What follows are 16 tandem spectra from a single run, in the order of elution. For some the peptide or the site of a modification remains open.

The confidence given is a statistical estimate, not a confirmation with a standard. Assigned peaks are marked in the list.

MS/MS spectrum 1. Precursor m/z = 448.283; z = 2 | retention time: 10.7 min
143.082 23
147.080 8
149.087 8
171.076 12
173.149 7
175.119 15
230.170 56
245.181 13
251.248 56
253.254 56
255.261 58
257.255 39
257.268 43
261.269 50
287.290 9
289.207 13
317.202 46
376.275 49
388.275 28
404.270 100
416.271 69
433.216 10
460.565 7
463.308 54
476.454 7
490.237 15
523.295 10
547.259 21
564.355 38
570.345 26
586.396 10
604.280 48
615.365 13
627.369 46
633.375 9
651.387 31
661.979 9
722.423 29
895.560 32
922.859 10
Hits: no reliable match

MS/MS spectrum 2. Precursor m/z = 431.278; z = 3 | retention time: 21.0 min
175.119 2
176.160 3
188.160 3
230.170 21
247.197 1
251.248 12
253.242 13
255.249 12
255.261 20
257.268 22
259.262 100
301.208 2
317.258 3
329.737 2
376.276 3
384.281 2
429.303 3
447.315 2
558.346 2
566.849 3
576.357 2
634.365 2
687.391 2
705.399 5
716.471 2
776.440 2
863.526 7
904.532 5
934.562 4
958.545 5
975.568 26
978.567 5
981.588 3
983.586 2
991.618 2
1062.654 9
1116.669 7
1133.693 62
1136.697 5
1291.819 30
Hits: unassigned

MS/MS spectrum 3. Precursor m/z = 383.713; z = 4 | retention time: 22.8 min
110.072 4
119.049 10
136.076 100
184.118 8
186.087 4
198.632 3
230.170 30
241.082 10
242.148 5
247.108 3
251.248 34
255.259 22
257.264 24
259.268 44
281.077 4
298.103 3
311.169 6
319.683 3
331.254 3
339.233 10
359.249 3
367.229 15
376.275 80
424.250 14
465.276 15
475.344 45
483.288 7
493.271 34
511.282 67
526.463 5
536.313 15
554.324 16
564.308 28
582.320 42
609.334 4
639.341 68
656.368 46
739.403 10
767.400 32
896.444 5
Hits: no reliable match
Seems to contain ions of: [+229.1629]-HGSAGQEYVK[+229.1629] [z=4] - y1 at 376.275, b2 at 424.250, y2 at 475.344, b3 at 511.282, b4 at 582.320, b5 at 639.341, b6 at 767.400, b7 at 896.444

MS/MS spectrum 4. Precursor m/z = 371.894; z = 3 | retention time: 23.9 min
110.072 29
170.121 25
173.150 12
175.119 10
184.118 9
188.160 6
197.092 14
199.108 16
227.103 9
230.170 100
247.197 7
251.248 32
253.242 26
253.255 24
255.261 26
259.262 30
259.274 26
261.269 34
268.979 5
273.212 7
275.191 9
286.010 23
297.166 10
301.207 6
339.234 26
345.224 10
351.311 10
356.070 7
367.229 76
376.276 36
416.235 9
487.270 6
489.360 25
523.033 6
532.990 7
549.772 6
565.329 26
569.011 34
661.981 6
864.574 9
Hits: unidentified

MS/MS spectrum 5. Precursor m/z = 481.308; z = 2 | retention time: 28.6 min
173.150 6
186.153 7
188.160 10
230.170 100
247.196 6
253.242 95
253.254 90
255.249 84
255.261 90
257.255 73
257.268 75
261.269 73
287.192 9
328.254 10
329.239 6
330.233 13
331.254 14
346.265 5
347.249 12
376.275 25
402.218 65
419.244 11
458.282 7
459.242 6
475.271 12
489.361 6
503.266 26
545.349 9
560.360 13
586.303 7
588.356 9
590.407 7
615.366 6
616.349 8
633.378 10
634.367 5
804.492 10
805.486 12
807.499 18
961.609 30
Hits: unknown

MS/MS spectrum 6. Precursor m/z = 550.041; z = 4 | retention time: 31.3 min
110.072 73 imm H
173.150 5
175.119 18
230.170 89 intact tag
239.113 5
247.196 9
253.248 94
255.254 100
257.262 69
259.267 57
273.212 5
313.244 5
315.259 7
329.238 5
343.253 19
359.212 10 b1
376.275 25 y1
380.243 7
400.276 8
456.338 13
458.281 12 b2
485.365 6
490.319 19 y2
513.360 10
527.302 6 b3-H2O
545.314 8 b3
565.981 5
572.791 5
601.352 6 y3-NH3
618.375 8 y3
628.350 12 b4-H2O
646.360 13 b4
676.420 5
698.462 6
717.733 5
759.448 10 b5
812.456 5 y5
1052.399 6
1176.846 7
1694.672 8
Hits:
  [+229.1629]-EVSTLTQMHEGHQNK[+229.1629] - 99%

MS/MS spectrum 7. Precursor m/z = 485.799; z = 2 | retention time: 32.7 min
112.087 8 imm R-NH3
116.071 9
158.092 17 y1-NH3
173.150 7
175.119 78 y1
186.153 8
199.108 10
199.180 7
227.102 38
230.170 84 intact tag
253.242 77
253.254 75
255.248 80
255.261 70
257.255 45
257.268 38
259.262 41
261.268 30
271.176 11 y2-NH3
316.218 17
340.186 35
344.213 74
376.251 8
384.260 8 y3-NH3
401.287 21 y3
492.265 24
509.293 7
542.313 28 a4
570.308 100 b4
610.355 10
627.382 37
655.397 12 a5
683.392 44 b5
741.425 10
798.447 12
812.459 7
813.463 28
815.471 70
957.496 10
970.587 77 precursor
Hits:
  [+229.1629]-DPGALLR - 25%

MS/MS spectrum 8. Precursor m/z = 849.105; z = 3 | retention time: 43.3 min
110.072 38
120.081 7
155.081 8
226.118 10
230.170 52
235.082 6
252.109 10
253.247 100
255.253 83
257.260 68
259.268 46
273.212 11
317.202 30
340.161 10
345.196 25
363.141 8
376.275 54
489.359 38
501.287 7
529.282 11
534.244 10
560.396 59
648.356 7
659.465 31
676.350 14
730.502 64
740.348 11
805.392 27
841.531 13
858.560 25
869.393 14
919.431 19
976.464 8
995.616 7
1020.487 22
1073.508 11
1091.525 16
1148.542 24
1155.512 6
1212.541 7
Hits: none found
Seems to contain ions of: [+229.1629]-DM[+15.9949]TFENTAGPQNHQAVALK[+229.1629] [z=3] - y1 at 376.275, y2 at 489.359, y3 at 560.396, y4 at 659.465, y5 at 730.502, b4 at 740.348, y6 at 858.560, b5 at 869.393, y7 at 995.616, b8 at 1155.512, b9 at 1212.541

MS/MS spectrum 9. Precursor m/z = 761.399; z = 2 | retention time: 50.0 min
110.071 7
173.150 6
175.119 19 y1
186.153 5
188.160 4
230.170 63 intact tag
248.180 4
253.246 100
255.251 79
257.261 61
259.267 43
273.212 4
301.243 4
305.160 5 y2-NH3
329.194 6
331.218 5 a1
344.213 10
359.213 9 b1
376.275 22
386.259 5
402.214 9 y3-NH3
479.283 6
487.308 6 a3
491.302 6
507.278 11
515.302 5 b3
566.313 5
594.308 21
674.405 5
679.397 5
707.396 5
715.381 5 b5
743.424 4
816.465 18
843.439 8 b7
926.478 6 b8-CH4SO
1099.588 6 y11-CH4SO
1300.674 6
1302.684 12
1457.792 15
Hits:
  [+229.1629]-EGVAEAGM[+15.9949]IPFR - 75%

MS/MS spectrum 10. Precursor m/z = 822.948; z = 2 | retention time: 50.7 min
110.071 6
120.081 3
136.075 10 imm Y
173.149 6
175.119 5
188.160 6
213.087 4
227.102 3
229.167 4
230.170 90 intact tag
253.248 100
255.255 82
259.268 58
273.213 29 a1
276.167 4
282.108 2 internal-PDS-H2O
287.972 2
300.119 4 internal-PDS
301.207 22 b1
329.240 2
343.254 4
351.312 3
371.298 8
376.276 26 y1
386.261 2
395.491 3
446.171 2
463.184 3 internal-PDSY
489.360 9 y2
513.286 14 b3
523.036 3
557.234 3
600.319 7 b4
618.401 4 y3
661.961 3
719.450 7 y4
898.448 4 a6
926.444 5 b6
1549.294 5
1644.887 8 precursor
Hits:
  [+229.1629]-APDSYYTELK[+229.1629] - 98%

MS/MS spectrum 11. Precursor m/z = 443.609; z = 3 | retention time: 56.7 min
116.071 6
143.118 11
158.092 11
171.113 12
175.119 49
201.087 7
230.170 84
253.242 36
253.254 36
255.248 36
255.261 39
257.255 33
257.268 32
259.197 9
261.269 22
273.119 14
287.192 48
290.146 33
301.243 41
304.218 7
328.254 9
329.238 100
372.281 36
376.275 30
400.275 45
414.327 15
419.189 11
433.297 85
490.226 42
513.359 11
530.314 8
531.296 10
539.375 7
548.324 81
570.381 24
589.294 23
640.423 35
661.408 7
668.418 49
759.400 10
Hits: no confident match

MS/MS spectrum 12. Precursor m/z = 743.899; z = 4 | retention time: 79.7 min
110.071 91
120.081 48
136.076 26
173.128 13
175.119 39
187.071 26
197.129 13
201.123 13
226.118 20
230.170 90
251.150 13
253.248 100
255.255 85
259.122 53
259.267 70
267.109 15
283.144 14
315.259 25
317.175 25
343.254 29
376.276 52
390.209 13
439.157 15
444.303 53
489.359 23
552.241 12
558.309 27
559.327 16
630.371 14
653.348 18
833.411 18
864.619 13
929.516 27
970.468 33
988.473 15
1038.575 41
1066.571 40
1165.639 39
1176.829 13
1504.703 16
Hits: no peptide assigned

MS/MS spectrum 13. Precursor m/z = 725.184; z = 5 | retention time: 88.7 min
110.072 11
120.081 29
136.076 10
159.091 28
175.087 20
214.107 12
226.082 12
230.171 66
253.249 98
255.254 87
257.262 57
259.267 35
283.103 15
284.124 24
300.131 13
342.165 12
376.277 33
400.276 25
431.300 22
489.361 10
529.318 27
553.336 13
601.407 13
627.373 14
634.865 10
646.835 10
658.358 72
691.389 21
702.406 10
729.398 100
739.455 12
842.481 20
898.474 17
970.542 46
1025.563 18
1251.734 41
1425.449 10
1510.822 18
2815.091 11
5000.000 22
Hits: not identified

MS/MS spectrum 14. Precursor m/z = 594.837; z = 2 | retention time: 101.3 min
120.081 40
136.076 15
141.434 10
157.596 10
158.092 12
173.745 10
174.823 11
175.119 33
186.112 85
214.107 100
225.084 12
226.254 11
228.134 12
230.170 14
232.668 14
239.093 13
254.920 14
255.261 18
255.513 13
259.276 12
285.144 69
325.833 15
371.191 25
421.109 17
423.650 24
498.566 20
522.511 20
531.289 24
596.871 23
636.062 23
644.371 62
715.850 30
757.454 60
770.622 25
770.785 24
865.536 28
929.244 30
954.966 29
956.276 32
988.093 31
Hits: no confident match

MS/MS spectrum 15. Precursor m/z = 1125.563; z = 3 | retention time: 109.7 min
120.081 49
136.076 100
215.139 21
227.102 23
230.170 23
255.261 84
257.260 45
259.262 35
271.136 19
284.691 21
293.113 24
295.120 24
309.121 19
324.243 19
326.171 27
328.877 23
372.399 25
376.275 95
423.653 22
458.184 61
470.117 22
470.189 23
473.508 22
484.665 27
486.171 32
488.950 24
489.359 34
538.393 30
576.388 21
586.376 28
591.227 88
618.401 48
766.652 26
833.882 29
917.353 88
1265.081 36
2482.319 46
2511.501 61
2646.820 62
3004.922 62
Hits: no confident match

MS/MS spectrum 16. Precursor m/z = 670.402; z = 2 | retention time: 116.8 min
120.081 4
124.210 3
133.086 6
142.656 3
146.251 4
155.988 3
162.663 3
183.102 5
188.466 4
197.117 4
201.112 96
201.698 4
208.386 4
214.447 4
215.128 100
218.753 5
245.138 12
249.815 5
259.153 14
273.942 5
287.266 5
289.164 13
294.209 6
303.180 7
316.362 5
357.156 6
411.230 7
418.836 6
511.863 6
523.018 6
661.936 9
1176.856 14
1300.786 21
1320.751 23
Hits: not identified

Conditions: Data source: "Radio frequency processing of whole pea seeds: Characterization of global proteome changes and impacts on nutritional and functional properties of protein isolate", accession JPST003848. The sample was obtained from Lathyrus oleraceus subsp. oleraceus. Experimental condition: material: seed protein isolate. The enzyme used for digestion was trypsin. Instrument | Q Exactive.